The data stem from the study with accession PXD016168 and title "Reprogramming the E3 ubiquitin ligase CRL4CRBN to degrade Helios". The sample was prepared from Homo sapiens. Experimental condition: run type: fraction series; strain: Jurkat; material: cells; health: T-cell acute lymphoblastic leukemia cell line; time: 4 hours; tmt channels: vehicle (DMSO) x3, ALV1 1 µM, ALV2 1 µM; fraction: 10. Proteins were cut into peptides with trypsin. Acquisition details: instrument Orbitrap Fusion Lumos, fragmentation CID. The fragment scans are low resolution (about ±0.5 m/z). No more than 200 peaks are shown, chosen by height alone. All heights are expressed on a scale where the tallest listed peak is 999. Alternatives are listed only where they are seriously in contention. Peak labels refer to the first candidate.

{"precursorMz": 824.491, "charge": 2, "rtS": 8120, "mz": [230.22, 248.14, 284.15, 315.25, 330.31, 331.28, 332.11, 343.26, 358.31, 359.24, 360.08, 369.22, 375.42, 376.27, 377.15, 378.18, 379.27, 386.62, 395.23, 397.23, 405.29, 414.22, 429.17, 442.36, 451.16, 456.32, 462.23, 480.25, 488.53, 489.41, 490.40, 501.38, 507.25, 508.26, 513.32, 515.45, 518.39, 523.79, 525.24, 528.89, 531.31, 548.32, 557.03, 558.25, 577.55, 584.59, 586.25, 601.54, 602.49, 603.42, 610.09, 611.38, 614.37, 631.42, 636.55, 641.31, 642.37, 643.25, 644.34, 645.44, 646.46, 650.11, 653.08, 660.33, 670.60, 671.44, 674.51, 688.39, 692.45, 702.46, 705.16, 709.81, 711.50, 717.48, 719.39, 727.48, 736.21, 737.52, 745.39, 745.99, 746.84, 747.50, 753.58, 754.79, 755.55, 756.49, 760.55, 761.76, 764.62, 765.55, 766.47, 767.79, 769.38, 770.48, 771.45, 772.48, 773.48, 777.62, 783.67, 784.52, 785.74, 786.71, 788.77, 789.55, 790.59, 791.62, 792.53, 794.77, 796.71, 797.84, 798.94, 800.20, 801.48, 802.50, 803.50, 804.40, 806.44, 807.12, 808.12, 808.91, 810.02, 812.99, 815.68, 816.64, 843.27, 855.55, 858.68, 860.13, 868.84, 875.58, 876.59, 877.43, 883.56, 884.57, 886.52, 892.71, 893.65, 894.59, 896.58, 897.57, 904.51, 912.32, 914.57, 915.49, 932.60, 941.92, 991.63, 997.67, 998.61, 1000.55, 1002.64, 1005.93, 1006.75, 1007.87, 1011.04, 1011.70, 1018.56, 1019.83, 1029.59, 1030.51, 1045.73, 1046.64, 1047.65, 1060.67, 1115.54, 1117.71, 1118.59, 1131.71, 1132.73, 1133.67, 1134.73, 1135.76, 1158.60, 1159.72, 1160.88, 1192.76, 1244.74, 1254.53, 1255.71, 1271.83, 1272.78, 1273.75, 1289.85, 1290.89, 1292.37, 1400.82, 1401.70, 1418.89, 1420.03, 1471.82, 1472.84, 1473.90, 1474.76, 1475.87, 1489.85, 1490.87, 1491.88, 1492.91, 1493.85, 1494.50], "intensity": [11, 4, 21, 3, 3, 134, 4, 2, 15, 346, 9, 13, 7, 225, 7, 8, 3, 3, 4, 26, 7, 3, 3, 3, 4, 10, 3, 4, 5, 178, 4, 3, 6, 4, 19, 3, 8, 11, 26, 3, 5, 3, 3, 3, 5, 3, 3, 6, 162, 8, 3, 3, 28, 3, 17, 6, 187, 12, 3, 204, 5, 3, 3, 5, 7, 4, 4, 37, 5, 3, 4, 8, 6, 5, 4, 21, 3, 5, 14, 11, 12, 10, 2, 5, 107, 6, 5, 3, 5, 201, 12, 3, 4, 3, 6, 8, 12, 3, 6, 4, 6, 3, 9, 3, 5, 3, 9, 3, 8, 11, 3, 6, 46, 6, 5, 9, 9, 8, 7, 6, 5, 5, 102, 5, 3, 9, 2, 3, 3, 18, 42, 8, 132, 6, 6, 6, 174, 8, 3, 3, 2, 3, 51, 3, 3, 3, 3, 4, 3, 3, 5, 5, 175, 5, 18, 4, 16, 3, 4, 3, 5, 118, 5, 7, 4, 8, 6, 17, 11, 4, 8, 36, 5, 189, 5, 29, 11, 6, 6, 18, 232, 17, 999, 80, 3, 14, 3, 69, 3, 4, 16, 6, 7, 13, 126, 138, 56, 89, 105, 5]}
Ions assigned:
376.27 → y1 +K(+229.16)
489.41 → y2 +I
602.49 → y3 +L
765.55 → y4 +Y
893.65 → y5 +Q
1006.75 → y6 +I
1135.76 → y7 +E
1192.76 → y8 +G
1289.85 → y9 +P
645.44 → y9++
359.24 → b1 +(+229.16)-E
642.37 → b4 +PGE
755.55 → b5 +I
883.56 → b6 +Q
1046.64 → b7 +Y
1159.72 → b8 +L
1272.78 → b9 +I
876.59 → y5-NH3
331.28 → a1
614.37 → a4
727.48 → a5
815.68 → prec-H2O++
360.08 → b1 M+1
377.15 → y1 M+1
490.40 → y2 M+1
603.42 → y3 M+1
643.25 → b4 M+1
756.49 → b5 M+1
766.47 → y4 M+1
877.43 → y5-NH3 M+1
884.57 → b6 M+1
894.59 → y5 M+1
1007.87 → y6 M+1
1047.65 → b7 M+1
1160.88 → b8 M+1
1273.75 → b9 M+1
1290.89 → y9 M+1
Match: (+229.16)-EPGEIQYLIK(+229.16)
Assignment confidence: high
Formula: C71[13C]8H128N14[15N]2O21 | Monoisotopic mass: 1646.9649 Da | Intensity explained: 71% | Cleavages seen: 9 of 9 | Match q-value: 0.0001